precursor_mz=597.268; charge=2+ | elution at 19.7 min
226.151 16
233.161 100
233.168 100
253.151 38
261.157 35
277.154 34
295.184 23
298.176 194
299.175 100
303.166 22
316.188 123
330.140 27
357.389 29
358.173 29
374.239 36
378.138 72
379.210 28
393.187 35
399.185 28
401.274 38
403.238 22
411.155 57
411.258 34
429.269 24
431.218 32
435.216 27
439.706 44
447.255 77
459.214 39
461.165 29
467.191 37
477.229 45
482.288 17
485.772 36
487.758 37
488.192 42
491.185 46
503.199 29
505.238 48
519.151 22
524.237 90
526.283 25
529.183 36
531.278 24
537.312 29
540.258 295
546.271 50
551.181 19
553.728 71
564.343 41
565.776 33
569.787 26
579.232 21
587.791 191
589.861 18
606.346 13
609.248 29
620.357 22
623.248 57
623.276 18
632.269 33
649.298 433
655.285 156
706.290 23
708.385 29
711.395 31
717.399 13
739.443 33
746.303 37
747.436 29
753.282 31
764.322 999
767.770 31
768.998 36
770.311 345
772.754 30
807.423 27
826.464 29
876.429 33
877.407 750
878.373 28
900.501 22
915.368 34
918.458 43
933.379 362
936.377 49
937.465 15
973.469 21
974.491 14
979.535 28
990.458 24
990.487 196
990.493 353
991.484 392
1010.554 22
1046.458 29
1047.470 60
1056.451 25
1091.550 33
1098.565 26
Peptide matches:
  FLYDDFMSR (99%)
Theoretical neutral mass: 1192.5223 Da
Explained intensity: 17%
Bond coverage: 6 of 8
Source protein: Helicase SWR1 (SWR1, Q05471)
Protein's organism: Saccharomyces cerevisiae
Annotation:
  261.157 b2
  393.187 y3
  467.191 y7²⁺
  540.258 y4
  655.285 y5
  753.282 y6-NH3
  770.311 y6
  915.368 y7-H2O
  933.379 y7
  1046.458 y8

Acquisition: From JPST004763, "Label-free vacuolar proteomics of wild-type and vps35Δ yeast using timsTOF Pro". Origin (species): Saccharomyces cerevisiae. The proteins underwent trypsin digestion. Instrument: timsTOF Pro.